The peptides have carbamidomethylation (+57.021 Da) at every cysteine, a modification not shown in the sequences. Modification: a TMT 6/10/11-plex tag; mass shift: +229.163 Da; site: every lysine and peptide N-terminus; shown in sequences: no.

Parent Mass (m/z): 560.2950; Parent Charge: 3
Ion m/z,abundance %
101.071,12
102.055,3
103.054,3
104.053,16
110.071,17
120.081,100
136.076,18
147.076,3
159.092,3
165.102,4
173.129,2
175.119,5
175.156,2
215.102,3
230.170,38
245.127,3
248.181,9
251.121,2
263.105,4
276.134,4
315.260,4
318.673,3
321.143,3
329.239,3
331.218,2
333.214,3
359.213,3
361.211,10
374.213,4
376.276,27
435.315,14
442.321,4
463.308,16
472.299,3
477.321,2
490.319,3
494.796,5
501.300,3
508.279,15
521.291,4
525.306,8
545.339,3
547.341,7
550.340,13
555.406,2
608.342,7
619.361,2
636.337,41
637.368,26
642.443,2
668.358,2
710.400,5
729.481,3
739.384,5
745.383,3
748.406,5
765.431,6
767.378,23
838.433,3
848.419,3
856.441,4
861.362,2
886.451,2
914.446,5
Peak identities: 376.276 is y(1) +K, 463.308 is y(2) +S, 550.340 is y(3) +S, 637.368 is y(4) +S, 765.431 is y(5) +Q, 361.211 is b(1) +M, 508.279 is b(2) +F, 636.337 is b(3) +Q, 767.378 is b(4) +M, 914.446 is b(5) +F, 619.361 is y(4)-18, 748.406 is y(5)-17, 374.213 is y(5)-18^2+, 333.214 is a(1), 608.342 is a(3), 739.384 is a(4), 886.451 is a(5), 276.134 is internal FQ, 101.071 is Q immonium, 104.053 is M immonium, 120.081 is F immonium, 230.170 is tag ion
Candidate: MFQMFQSSSK
Confidence: 99%
Lower-ranked matches: n/a
Modifications: only the fixed ones | Theoretical neutral mass: 1677.8624 Da | Matched intensity: 67% | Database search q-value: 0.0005

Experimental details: The sample material stems from Canis lupus. Protein cleavage by trypsin. The mass spectrometer was Q Exactive.